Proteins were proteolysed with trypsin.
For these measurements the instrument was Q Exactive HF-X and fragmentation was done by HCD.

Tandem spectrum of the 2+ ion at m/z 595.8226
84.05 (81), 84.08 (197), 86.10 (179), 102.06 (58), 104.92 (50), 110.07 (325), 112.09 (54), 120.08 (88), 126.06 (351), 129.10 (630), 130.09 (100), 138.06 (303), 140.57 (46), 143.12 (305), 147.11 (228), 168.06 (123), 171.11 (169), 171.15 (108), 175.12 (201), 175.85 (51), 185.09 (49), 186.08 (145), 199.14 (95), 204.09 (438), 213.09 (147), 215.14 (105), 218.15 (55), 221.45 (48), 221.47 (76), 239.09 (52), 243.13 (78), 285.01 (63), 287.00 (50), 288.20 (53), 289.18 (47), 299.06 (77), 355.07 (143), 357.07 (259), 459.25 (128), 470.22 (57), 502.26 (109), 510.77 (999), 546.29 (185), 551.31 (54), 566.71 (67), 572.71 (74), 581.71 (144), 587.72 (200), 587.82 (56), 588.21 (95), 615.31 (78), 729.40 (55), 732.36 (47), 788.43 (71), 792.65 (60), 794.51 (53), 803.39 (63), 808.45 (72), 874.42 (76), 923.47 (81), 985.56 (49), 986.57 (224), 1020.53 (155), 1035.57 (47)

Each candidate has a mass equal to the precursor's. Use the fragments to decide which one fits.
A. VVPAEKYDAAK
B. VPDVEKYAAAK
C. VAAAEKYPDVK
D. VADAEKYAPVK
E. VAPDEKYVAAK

Answer: E (VAPDEKYVAAK). How many b and y ions match? 5 for A, 4 for B, 5 for C, 5 for D and 11 for E.

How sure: confident, 99%
Explained peaks:
imm E-18: 84.05
imm K-17: 84.08
imm E: 102.06
y(1)-18: 129.10
y(1)-17: 130.09
a(2): 143.12
y(1): 147.11
b(2): 171.11
y(2): 218.15
y(3): 289.18
internal PDEK: 470.22
y(9)-17^2: 502.26
y(9)^2: 510.77
y(10)^2: 546.29
y(5): 551.31
b(7): 803.39
y(7): 808.45
y(8): 923.47
y(9): 1020.53